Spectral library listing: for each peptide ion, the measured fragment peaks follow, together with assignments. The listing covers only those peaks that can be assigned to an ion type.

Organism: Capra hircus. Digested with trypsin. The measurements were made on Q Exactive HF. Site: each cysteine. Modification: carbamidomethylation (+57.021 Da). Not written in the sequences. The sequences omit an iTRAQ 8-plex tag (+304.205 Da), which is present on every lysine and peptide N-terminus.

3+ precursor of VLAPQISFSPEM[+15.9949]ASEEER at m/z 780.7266
175.1191 17 y1+
288.1212 6 internal ASE
304.1631 15 y2+
374.1385 7 internal PEM[+15.9949]
376.2825 7 a1+
404.2762 58 b1+
517.3577 50 b2+
560.4024 7 a3+
588.3971 100 b3+
649.2825 9 y5+
720.3195 12 y6+
803.3503 13 y7-CH4SO+
813.5095 35 b5+
867.3508 7 y7+
995.6213 9 b7-H2O+
1116.4772 16 y10-CH4SO+
1263.5426 8 y11-CH4SO+
Est. probability: 99%